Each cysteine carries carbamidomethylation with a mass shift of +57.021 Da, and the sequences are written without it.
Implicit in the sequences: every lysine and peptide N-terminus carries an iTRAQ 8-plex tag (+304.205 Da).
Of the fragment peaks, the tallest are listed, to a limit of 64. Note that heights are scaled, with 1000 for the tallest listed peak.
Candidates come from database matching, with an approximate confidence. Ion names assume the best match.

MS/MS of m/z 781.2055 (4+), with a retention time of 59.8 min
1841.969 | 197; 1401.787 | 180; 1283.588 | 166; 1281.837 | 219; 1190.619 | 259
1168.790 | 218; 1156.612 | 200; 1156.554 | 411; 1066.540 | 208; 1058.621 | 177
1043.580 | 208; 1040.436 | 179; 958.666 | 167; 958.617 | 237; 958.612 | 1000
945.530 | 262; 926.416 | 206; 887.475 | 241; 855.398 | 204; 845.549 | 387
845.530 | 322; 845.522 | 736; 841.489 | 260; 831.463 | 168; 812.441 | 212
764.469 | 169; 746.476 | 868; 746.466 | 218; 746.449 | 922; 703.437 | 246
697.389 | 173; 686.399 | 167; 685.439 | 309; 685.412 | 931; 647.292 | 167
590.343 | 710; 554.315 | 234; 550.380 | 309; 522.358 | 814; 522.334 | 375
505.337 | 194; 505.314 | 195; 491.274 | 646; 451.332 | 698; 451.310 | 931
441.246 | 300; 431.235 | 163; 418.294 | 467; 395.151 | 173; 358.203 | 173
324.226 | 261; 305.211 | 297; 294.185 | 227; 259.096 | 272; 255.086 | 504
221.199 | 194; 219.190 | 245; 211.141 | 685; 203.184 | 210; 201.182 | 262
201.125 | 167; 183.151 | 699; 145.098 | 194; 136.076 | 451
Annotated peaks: 136.076 (imm(Y)), 305.211 (cleaved tag), 324.226 (LPL internal), 418.294 (b1), 451.310 (y1), 505.337 (b2), 522.358 (y2), 685.412 (y3), 746.476 (b4), 841.489 (y5), 845.549 (b5), 958.617 (b6), 1043.580 (y7), 1190.619 (y8), 1281.837 (b9)
Interpretation: LSIQVLPLLPITEPLFSDGVYAK [near certain]
Modifications: only the fixed ones
Formula: C134[13C]14H241N31[15N]2O39
Backbone bonds with an ion: 12 of 22
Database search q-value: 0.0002
Organism: Arachis hypogaea
Neutral mass: 3120.793 Da
Order taken from the database: I3-Q4, P7-L9, P10-L15, S17-D18, G19-V20

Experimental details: The specimen is from Arachis hypogaea. Recorded for this sample: run type: fraction series; material: shell; extract: high-pH reversed-phase peptide fraction; itraq channels: mixed treatment conditions. Digestion enzyme: trypsin. Acquisition was done on TripleTOF 5600.